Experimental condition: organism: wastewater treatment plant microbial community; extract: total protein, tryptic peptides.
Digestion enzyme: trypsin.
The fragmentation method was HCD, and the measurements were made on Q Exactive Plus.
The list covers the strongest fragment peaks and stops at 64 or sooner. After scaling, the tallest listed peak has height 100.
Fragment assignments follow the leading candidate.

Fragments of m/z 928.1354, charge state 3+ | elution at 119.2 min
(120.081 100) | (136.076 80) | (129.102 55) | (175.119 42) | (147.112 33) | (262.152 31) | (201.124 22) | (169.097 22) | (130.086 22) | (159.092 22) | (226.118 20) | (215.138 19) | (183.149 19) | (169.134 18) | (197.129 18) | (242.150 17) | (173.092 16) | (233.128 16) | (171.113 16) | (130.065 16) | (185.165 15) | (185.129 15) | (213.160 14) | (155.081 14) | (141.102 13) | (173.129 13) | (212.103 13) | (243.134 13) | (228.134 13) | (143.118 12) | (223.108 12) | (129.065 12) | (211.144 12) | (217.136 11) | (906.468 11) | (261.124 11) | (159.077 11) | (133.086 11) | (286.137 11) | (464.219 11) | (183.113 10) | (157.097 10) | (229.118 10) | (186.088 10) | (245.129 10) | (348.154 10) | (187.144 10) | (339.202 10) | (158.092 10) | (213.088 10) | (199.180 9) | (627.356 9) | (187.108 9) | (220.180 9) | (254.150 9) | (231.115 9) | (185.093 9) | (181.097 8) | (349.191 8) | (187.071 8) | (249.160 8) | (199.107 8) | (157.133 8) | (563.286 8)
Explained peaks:
y1 147.112
y4 464.219
y5 563.286
y8 906.468
b3 349.191
y1-H2O 129.102
y1-NH3 130.086
y2-NH3 261.124
imm. Y 136.076
ID: KYGQIQIYSPYSYDAVMVLVDAMK (confidence 0.60)